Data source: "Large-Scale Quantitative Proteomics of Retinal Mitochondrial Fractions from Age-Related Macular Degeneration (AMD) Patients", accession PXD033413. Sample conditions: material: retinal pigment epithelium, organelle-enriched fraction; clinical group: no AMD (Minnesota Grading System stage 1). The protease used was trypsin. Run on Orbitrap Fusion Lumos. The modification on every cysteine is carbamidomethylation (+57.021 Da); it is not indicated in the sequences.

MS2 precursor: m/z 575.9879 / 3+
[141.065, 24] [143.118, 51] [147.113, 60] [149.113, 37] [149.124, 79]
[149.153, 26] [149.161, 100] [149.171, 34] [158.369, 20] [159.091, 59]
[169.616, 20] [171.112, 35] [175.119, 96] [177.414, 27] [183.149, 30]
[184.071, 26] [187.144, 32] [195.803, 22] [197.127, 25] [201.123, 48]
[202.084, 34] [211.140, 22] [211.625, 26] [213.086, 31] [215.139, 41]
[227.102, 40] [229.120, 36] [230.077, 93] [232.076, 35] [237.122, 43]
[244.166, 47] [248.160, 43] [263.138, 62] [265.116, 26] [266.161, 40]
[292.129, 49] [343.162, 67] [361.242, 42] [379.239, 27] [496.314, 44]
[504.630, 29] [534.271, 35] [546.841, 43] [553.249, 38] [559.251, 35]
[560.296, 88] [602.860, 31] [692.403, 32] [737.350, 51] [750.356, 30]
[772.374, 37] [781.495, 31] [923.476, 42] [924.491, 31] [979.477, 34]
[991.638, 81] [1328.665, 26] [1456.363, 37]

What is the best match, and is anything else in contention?
NDLYQTPLHLAVITK 99%

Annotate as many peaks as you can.
- 230.08: b2
- 991.64: y9
- 343.16: b3
- 147.11: y1
- 496.31: y9^2+
- 546.84: y10^2+
- 248.16: y2
- 361.24: y3
- 202.08: a2
- 692.40: y12^2+
- 781.50: y7

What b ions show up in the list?
b2 and b3.

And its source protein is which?
Nuclear factor NF-kappa-B p105 subunit (NFKB1, P19838), residues 579 to 593.

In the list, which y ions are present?
y1, y2, y3, y7, y9, y10 and y12.

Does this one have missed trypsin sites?
No missed cleavages.